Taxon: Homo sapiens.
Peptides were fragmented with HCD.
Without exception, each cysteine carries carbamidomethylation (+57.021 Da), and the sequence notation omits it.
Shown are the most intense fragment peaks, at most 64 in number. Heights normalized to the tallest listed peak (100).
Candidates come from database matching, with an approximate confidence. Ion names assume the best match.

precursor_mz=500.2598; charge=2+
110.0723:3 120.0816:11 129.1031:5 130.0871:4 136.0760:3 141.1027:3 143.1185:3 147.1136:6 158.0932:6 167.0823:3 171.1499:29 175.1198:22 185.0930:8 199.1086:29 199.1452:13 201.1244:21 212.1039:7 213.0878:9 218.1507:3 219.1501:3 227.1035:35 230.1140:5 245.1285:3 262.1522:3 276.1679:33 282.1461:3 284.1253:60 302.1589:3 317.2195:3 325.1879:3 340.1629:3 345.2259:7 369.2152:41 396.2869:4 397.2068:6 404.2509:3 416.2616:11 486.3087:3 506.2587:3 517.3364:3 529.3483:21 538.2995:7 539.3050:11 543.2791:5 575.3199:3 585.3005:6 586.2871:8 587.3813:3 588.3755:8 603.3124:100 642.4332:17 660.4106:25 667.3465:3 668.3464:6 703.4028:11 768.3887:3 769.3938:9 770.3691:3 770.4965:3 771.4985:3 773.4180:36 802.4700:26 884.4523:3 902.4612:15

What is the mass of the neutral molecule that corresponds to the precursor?
998.505 Da, found by subtracting 1.00728 from the m/z and multiplying the difference by 2.

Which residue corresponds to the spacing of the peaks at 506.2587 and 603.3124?
The distance between the peaks is 97.0537, which fits the residue mass of proline (P), 97.0528.

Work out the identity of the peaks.
ion	m/z
y1-NH3	158.0932
y1	175.1198
a2	199.1086
b2	227.1035
y2	276.1679
b3	284.1253
y5²⁺	302.1589
a4	369.2152
b4	397.2068
y4	506.2587
y5-H2O	585.3005
y5-NH3	586.2871
y5	603.3124
y7	773.4180
y8-H2O	884.4523
y8	902.4612

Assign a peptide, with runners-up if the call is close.
1. PEGIPTETR, probability 0.99

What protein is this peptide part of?
Leucine-rich repeat and immunoglobulin-like domain-containing nogo receptor-interacting protein 1 (LINGO1, Q96FE5), residues 66 to 74.

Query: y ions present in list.
y1, y2, y4, y5, y7 and y8.

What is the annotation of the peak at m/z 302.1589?
It is y5²⁺ at m/z 302.1589: the last 5 residues (PTETR), charge 2+.

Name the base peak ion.
Peak m/z 603.3124 -> y5: the last 5 residues (PTETR), charge 1+.